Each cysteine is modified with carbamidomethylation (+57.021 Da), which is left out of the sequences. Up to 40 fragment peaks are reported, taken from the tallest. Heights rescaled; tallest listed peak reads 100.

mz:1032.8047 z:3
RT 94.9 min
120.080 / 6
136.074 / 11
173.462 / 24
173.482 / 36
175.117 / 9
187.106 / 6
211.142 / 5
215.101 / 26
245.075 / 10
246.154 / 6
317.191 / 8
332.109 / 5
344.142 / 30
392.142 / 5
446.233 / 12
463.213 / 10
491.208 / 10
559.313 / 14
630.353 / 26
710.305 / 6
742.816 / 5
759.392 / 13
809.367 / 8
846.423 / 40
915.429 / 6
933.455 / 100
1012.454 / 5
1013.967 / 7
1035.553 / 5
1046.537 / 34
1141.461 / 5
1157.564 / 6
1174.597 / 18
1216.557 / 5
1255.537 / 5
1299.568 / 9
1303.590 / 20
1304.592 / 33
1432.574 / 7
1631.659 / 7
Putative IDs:
#1 VDEFPLCAHMVSDEYEQLSSEALEAAR, 0.99
Monoisotopic mass: 3095.3852 Da
Explained intensity: 73%
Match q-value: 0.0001
Measured neutral mass: 3095.392 Da
Order not shown by the fragments: V1-D2, P5-V11, S12-E16
Marked peaks:
120.080 → immonium F
136.074 → immonium Y
175.117 → y1
187.106 → a2
211.142 → internal PL
215.101 → b2
245.075 → internal DE
246.154 → y2
317.191 → y3
344.142 → b3
392.142 → internal DEF
446.233 → y4
463.213 → a4
491.208 → b4
559.313 → y5
630.353 → y6
710.305 → internal PLCAHM
759.392 → y7
846.423 → y8
933.455 → y9
1046.537 → y10
1157.564 → y11-NH3
1174.597 → y11
1299.568 → b11
1303.590 → y23^2+

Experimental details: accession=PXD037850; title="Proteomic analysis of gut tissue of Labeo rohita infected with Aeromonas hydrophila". Organism(s): Labeo rohita. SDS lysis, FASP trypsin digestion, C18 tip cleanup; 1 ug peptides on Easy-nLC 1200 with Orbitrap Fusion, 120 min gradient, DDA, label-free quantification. Digestion was done with trypsin. The peptide ions were fragmented by HCD; the mass spectrometer was Orbitrap Fusion.